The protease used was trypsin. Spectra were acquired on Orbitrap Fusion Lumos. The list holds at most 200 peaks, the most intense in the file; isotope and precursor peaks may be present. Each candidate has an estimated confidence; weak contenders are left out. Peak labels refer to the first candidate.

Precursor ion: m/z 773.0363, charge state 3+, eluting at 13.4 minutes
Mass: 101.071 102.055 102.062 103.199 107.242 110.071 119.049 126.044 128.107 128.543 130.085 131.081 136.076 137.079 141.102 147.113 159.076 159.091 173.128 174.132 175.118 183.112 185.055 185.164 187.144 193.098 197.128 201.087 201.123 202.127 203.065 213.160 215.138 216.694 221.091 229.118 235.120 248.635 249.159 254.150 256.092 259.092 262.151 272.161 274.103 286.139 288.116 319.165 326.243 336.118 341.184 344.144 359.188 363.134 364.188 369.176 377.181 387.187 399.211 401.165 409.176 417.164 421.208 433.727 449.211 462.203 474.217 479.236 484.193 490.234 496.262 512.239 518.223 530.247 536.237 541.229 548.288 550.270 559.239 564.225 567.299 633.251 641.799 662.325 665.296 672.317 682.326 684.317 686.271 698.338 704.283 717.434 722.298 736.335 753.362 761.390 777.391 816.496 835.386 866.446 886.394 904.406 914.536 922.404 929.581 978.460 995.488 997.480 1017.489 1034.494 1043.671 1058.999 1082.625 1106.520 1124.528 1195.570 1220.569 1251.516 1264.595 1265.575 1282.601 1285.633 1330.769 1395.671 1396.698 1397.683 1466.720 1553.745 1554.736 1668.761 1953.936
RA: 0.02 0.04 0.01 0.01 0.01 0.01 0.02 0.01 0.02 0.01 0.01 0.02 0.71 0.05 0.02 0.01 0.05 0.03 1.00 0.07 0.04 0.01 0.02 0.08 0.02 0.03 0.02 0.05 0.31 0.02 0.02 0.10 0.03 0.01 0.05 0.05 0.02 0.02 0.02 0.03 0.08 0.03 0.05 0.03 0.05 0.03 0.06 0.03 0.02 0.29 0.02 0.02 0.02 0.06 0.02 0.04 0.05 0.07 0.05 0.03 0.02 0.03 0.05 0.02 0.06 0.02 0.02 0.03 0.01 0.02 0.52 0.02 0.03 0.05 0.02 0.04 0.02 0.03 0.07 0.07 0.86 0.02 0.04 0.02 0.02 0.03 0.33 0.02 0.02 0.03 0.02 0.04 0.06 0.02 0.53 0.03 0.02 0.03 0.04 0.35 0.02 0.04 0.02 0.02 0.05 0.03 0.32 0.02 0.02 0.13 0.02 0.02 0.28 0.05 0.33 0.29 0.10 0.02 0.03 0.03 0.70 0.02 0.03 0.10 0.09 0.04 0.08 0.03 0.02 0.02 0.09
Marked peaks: immonium E 102.055, immonium H 110.071, SA-CO internal 131.081, immonium Y 136.076, immonium Y+i 137.079, SA internal 159.076, a2 173.128, a2+i 174.132, y1 175.118, b2-H2O 183.112, DS-H2O internal 185.055, YG-CO internal 193.098, AE internal 201.087, b2 201.123, b2+i 202.127, DS internal 203.065, YG internal 221.091, DL internal 229.118, PH internal 235.120, y4^2 248.635, SAL-H2O internal 254.150, DSA-H2O internal 256.092, EE internal 259.092, y2 262.151, SAL internal 272.161, DSA internal 274.103, GDL internal 286.139, SAE internal 288.116, YGD internal 336.118, DLD internal 344.144, b3 364.188, y7^2 377.181, LDSA internal 387.187, y3 399.211, GDLD internal 401.165, SAEE internal 417.164, b4 421.208, y8^2 433.727, y4-NH3 479.236, y4 496.262, b5-H2O 518.223, b5 536.237, y5-NH3 550.270, y5 567.299, y12^2 641.799, y6-NH3 665.296, y6 682.326, y13^2 698.338, y7-NH3 736.335, y7 753.362, y15^2 777.391, y8 866.446, b9-H2O 904.406, b9 922.404, y9-NH3 978.460, y9 995.488, b10-H2O 1017.489, y20^2 1058.999, y10-H2O 1106.520, y10 1124.528, y11 1195.570, y12-H2O 1264.595, y12-NH3 1265.575, y12 1282.601, y13 1395.671, y14 1466.720, y15 1553.745, y15+i 1554.736, y16 1668.761, y19 1953.936
What it could be:
- SLYGDLDSALSAEELADAPHSR	99%
PTMs: none
Theoretical neutral mass: 2316.0870 Da
Error: +0.0 ppm
Explained intensity: 80%
Bonds covered: 20 of 21
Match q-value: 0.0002